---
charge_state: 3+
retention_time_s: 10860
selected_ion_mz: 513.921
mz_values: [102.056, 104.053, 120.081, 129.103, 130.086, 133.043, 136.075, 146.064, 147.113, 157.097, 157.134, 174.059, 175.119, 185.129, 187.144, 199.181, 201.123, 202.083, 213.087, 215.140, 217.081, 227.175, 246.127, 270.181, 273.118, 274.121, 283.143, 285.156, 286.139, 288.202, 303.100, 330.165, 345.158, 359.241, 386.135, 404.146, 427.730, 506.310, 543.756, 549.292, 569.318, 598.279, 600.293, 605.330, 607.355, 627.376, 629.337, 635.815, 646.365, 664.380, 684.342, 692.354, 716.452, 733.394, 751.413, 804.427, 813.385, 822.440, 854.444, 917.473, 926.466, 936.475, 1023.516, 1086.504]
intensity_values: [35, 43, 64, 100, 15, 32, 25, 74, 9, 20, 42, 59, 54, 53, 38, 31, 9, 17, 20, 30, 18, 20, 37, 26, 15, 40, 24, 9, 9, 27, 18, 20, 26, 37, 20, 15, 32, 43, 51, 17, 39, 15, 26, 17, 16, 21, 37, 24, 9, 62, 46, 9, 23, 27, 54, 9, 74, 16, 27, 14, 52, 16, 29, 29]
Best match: [Acetyl]-METLSNASGTFAIR
Match probability: 99%
Modifications: acetylation on the N-terminus
Formula: C65H106N18O23S
Calculated monoisotopic mass: 1538.7399 Da
Share of listed intensity explained: 38%
Backbone bonds with an ion: 13 of 13
Protein: Serpin B9 (SERPINB9, P50453)
Residues: 1-14
Species: Homo sapiens
Observed mass: 1538.741 Da
Order not fixed by the main ion series: none
Identified fragments:
| m/z | ion |
|---|---|
| 102.056 | imm(E) |
| 104.053 | imm(M) |
| 120.081 | imm(F) |
| 146.064 | a1+ |
| 174.059 | b1+ |
| 175.119 | y1+ |
| 273.118 | internal SNA |
| 288.202 | y2+ |
| 303.100 | b2+ |
| 359.241 | y3+ |
| 386.135 | b3-H2O+ |
| 404.146 | b3+ |
| 506.310 | y4+ |
| 607.355 | y5+ |
| 646.365 | y6-H2O+ |
| 664.380 | y6+ |
| 733.394 | y7-H2O+ |
| 751.413 | y7+ |
| 804.427 | y8-H2O+ |
| 822.440 | y8+ |
| 936.475 | y9+ |
| 1023.516 | y10+ |

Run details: Source species: Homo sapiens. Conditions of this sample: material: colorectal tissue, microdissected cells (FFPE); clinical group: normal mucosa. The digestion used trypsin. The fragmentation method was HCD.